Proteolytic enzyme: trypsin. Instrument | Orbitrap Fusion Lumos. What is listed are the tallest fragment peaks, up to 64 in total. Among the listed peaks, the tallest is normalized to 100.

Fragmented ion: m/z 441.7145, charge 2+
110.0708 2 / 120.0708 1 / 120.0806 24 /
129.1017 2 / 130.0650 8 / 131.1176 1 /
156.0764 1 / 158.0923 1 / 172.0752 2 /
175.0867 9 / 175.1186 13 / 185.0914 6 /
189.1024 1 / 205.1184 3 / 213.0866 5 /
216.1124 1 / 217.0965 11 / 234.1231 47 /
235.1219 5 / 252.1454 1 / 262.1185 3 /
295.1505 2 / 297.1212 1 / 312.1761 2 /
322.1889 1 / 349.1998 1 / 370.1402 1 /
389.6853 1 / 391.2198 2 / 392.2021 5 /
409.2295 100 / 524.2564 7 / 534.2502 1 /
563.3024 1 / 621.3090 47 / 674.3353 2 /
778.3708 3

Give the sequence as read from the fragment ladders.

Precursor: m/z 441.7145; charge: 2+; neutral mass: 881.414 Da.

Series: y; read from: C-terminus; start: water plus a proton (19.018):
y1 175.1186: +156.1008 = R
y2 312.1761: +137.0575 = H
y3 409.2295: +97.0534 = P
y4 524.2564: +115.0269 = D
y5 621.3090: +97.0526 = P
The gap from the last y ion to the whole peptide (MH+) is 261.11, which corresponds to maybe F + N; order not shown

These singly charged ions give only part of the sequence: {261.11}PDPHR.

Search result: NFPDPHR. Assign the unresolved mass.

261.11: NF, 261.111 by calculation
Its calculated mass is 881.414 Da, and the precursor gives 881.414.

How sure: 99%
Marked peaks: 409.2295 [y_3], 621.3090 [y_5], 234.1231 [a_2], 120.0806 [immonium F], 175.1186 [y_1], 524.2564 [y_4], 185.0914 [int. PD-CO], 213.0866 [int. PD], 392.2021 [y_3-NH3], 262.1185 [b_2], 110.0708 [immonium H], 391.2198 [y_3-H2O], 312.1761 [y_2], 295.1505 [y_2-NH3], 158.0923 [y_1-NH3]